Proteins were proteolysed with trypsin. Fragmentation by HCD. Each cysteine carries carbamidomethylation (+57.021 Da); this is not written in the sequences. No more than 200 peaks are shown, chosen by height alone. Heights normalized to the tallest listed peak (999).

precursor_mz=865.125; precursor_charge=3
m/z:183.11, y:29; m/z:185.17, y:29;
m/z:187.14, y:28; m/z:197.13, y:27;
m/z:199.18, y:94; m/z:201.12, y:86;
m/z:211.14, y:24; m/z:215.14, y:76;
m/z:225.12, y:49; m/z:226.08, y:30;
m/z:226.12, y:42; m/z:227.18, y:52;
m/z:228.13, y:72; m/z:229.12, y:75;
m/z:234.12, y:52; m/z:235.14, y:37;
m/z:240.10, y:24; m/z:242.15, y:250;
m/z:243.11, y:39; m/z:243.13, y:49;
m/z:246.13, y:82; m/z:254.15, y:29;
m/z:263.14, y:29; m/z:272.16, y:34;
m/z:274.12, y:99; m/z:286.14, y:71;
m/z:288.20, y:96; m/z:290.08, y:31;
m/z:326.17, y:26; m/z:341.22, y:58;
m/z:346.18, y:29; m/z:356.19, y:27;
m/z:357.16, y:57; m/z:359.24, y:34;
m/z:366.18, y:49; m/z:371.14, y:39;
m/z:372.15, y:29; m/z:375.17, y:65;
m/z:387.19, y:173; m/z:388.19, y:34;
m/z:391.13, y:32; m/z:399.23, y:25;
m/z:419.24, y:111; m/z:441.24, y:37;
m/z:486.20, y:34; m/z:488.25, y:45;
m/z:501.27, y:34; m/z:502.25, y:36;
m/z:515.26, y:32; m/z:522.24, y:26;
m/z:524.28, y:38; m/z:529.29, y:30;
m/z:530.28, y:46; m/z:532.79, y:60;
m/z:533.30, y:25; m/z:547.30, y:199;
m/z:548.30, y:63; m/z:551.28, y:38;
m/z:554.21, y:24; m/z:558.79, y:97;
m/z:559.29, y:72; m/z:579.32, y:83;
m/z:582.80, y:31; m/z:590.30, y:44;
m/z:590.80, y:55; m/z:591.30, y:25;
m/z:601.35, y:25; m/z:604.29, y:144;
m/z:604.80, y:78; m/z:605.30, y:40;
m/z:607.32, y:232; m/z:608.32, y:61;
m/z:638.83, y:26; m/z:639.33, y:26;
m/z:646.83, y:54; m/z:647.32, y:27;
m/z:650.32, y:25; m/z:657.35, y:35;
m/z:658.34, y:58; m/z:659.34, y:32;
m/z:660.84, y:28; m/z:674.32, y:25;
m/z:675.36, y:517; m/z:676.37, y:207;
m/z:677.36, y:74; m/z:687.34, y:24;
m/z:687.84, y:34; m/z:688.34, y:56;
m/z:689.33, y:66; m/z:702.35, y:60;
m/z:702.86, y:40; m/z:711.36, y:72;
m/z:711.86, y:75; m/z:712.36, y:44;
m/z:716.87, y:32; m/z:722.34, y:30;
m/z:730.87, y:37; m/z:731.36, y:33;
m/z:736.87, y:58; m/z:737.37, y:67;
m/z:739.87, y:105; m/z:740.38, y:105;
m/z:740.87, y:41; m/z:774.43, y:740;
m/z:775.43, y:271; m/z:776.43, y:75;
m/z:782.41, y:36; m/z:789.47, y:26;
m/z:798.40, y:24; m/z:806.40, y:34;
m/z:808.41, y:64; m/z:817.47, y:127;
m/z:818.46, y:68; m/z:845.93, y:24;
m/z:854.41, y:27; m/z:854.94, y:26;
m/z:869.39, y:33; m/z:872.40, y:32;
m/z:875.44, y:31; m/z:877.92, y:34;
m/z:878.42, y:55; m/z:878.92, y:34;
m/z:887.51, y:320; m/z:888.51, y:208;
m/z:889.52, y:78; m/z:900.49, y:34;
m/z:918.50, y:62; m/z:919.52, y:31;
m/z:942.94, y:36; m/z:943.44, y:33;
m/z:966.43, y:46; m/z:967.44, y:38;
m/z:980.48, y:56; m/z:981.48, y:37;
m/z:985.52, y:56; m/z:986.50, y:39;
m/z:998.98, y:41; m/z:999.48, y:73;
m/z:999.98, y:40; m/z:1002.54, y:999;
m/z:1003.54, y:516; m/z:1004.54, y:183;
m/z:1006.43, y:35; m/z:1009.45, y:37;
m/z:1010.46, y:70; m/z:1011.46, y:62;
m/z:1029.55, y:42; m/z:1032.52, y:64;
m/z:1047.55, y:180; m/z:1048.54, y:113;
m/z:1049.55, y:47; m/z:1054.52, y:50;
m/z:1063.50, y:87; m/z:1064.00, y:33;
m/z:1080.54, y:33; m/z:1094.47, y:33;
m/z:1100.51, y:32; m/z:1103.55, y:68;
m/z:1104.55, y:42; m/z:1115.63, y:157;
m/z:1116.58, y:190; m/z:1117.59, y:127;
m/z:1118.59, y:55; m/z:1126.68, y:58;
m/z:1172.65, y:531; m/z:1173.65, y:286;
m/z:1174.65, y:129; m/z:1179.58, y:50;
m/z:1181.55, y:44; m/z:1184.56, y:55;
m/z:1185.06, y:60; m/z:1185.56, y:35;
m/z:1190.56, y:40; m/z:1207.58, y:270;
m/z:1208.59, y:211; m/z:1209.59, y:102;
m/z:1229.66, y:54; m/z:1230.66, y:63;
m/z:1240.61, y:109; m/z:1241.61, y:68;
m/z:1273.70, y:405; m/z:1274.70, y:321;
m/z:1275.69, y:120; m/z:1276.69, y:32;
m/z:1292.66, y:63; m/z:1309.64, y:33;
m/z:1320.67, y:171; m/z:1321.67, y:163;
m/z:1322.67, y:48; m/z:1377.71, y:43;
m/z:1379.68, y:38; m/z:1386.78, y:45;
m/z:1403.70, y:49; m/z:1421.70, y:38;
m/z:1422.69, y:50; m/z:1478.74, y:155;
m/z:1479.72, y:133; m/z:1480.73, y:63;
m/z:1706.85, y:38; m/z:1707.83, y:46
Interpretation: LQVEHPITECITGIDIVQQMLR - 99%
PTMs: only the fixed ones | Molecular formula: C112H189N31O35S2 | Monoisotopic mass: 2592.3404 Da | Explained intensity: 67% | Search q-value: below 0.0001 | Precursor neutral mass: 2592.353 Da
Labelled peaks: 187.14 [internal IT-CO], 197.13 [internal IT-H2O], 201.12 [internal VE-CO], 211.14 [internal PI], 215.14 [internal IT], 225.12 [b2-NH3], 228.13 [internal QV], 229.12 [internal VE], 242.15 [b2], 246.13 [internal CI-CO], 254.15 [internal ITG-H2O], 272.16 [internal ITG], 274.12 [internal CI], 286.14 [internal GID], 288.20 [y2], 290.08 [internal EC], 341.22 [b3], 357.16 [internal CIT-H2O], 366.18 [internal VEH], 375.17 [internal CIT], 387.19 [internal TGID], 388.19 [internal TGID isotope], 391.13 [internal TEC], 399.23 [internal GIDI], 419.24 [y3], 441.24 [internal PITE], 524.28 [b9++], 529.29 [y4-H2O], 530.28 [y4-NH3], 547.30 [y4], 548.30 [y4 isotope], 579.32 [a5], 590.30 [b5-NH3], 591.30 [b5-NH3 isotope], 604.29 [b10++], 607.32 [b5], 608.32 [b5 isotope], 658.34 [y5-NH3], 659.34 [y5-NH3 isotope], 660.84 [b11++], 675.36 [y5], 676.37 [y5 isotope], 687.34 [b6-NH3], 702.35 [b12-H2O++], 711.36 [b12++], 711.86 [b12++ isotope], 712.36 [b12++ 2nd isotope], 730.87 [b13-H2O++], 731.36 [b13-H2O++ isotope], 739.87 [b13++], 774.43 [y6], 775.43 [y6 isotope], 776.43 [y6 2nd isotope], 789.47 [a7], 817.47 [b7], 887.51 [y7], 888.51 [y7 isotope], 889.52 [y7 2nd isotope], 900.49 [b8-H2O], 918.50 [b8], 985.52 [y8-NH3], 1002.54 [y8], 1003.54 [y8 isotope], 1004.54 [y8 2nd isotope], 1047.55 [b9], 1115.63 [y9], 1172.65 [y10], 1173.65 [y10 isotope], 1174.65 [y10 2nd isotope], 1179.58 [a10], 1190.56 [b10-NH3], 1207.58 [b10], 1208.59 [b10 isotope], 1209.59 [b10 2nd isotope], 1273.70 [y11], 1274.70 [y11 isotope], 1275.69 [y11 2nd isotope], 1276.69 [y11 3rd isotope], 1320.67 [b11], 1321.67 [b11 isotope], 1322.67 [b11 2nd isotope], 1386.78 [y12], 1403.70 [b12-H2O], 1421.70 [b12], 1478.74 [b13], 1706.85 [b15]